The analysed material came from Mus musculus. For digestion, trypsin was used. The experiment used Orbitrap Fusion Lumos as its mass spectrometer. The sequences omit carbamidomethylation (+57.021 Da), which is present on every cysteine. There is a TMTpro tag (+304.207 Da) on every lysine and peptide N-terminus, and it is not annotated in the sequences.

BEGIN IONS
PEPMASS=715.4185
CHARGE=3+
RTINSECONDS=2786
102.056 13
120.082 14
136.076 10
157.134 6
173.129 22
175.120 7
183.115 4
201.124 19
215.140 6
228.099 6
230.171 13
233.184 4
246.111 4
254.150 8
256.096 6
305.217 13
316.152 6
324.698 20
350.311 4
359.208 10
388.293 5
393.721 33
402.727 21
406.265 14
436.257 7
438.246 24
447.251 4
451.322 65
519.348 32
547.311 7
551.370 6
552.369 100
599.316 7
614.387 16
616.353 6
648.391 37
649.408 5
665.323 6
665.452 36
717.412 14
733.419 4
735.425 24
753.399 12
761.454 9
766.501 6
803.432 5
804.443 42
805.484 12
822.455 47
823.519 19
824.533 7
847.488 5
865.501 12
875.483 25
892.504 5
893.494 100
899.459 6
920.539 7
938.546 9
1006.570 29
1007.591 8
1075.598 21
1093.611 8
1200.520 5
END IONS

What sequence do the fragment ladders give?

Precursor at m/z 715.4185 and 3+, hence neutral mass 2143.234 Da.

Starting from water plus a proton (19.018), the y series reads from the C-terminus:
y1 451.322: +432.304 = K(+304.21)
y2 552.369: +101.047 = T
y3 665.452: +113.083 = L/I
y4 766.501: +101.049 = T
y5 823.519: +57.018 = G
y6 938.546: +115.027 = D
Subtract the last y ion from the whole peptide (MH+): 1205.69 = an open gap

b-ion ladder, read starting at the N-terminus, from a single proton (1.007):
b1 406.265: +405.258 = T with the terminal +304.21
b2 519.348: +113.083 = L/I
b3 648.391: +129.043 = E
b4 735.425: +87.034 = S
b5 822.455: +87.030 = S
b6 893.494: +71.039 = A
b7 1006.570: +113.076 = L/I
b8 1093.611: +87.041 = S

Across the two ladders, b 1093.611 to the complement of y 938.546: 113.09 = L/I

The sequence assigned to this spectrum is TLESSAISLDGTLTK, and its computed mass is 2143.223 Da. Note that the steps do not separate L from I.

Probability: 0.99
Fragment annotation: 102.056 imm(E) | 173.129 internal-IS-CO | 183.115 internal-IS-H2O | 201.124 internal-IS | 215.140 internal-TL | 228.099 internal-SSA-H2O | 246.111 internal-SSA | 305.217 cleaved tag | 316.152 internal-SLD | 406.265 b1 | 451.322 y1 | 519.348 b2 | 552.369 y2 | 648.391 b3 | 665.452 y3 | 717.412 b4-H2O | 735.425 b4 | 766.501 y4 | 804.443 b5-H2O | 822.455 b5 | 823.519 y5 | 865.501 a6 | 875.483 b6-H2O | 893.494 b6 | 920.539 y6-H2O | 938.546 y6 | 1006.570 b7 | 1075.598 b8-H2O | 1093.611 b8